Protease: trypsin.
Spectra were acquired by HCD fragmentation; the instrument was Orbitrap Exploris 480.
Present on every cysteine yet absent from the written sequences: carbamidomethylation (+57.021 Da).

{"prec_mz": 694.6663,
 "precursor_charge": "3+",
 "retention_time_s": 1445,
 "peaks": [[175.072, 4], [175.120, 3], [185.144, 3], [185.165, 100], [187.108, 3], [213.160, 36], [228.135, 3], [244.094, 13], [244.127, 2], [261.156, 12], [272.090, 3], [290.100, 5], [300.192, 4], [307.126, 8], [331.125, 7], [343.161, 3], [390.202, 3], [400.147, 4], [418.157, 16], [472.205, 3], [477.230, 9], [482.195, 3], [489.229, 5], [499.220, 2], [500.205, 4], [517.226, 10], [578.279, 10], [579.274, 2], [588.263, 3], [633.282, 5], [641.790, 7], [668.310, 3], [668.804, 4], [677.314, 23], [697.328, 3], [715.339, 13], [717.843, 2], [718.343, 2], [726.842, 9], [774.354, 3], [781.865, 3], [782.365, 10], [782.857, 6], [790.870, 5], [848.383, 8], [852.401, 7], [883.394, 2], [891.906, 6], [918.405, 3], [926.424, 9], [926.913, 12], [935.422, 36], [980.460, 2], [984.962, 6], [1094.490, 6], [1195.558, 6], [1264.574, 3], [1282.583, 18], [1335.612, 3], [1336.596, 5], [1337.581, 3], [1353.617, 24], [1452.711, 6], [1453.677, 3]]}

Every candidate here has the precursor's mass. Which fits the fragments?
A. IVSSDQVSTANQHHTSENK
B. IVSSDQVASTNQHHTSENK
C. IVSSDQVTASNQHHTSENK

IVSSDQVASTNQHHTSENK, choice B. Matched b and y ions by option: 19 for A, 22 for B and 19 for C.

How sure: 0.99
Assignments:
internal SS	175.07
a2	185.17
internal VS	187.11
b2	213.16
internal QV	228.14
internal DQ	244.09
y2-NH3	244.13
y2	261.16
internal SSD-H2O	272.09
internal SSD	290.10
b3	300.19
internal SDQ	331.13
internal DQV	343.16
y3	390.20
internal SSDQ	418.16
y4	477.23
internal NQHH	517.23
y5	578.28
y11-NH3++	633.28
y11++	641.79
y12-H2O++	668.31
y12-NH3++	668.80
y12++	677.31
y6-H2O	697.33
y6	715.34
y13-H2O++	717.84
y13-NH3++	718.34
y13++	726.84
y14-H2O++	781.87
y14-NH3++	782.37
y14++	790.87
y15++	848.38
y7	852.40
y16-NH3++	883.39
y16++	891.91
y17-H2O++	926.42
y17-NH3++	926.91
y17++	935.42
y8	980.46
y18++	984.96
y9	1094.49
y10	1195.56
y11-H2O	1264.57
y11	1282.58
y12-H2O	1335.61
y12-NH3	1336.60
y12	1353.62
y13	1452.71